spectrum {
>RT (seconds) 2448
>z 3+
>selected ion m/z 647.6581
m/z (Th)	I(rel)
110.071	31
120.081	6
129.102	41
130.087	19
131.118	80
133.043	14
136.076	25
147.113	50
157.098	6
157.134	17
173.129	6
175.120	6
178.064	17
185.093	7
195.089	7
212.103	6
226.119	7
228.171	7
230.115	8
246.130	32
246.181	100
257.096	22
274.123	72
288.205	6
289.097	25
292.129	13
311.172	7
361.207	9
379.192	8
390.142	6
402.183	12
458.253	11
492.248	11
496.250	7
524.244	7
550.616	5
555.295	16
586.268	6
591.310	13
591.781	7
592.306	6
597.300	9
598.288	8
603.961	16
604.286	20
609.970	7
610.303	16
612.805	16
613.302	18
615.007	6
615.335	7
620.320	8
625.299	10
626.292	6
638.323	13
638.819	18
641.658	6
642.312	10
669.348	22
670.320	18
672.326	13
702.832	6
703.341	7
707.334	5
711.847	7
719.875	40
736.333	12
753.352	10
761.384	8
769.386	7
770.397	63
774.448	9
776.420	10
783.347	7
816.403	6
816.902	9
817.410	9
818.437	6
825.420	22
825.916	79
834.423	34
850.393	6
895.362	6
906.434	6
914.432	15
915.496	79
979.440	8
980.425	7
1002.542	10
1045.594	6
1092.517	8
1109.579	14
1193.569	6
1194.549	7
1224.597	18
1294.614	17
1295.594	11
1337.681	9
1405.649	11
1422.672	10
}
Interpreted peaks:
  147.113 y1
  246.181 y2
  361.207 y3
  492.248 y4
  591.310 y5
  818.437 y7
  915.496 y8
  458.253 y8²⁺
  1109.579 y10
  555.295 y10²⁺
  1224.597 y11
  612.805 y11²⁺
  1337.681 y12
  669.348 y12²⁺
  719.875 y13²⁺
  770.397 y14²⁺
  834.423 y15²⁺
  914.432 y16²⁺
  274.123 b2
  402.183 b3
  626.292 b11²⁺
  129.102 y1-H2O
  130.087 y1-NH3
  228.171 y2-H2O
  761.384 y14-H2O²⁺
  825.420 y15-H2O²⁺
  825.916 y15-NH3²⁺
  586.268 b5-H2O
  246.130 a2
  641.658 precursor-H2O³⁺
  195.089 internal-GH
  212.103 internal-QT-H2O
  226.119 internal-PQ
  230.115 internal-QT
  289.097 internal-C[Carbamidomethyl]Q
  390.142 internal-C[Carbamidomethyl]QT
  670.320 internal-PQVVMD
  110.071 imm H
  133.043 imm C(cam)
  613.302 y11²⁺ isotope
Best candidate: LC[Carbamidomethyl]QTTIDGHPQVVMDVK (prob. 0.99)
PTMs: carbamidomethylation on C2
Calculated monoisotopic mass: 1939.9496 Da
Explained intensity: 60%
Bonds covered: 15 of 16
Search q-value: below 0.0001
Protein: Glutamyl-tRNA(Gln) amidotransferase subunit B, mitochondrial (Gatb, Q99JT1)
Protein positions: 504-520
Organism: Mus musculus
Observed mass: 1939.952 Da

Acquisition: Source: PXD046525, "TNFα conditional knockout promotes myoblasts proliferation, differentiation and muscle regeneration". The sample derives from Mus musculus. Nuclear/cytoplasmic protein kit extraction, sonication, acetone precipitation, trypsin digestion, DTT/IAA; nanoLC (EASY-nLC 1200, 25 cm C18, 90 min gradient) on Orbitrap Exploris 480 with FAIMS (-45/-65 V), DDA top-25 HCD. Proteins were proteolysed with trypsin. Spectra were recorded on Orbitrap Exploris 480 using HCD fragmentation.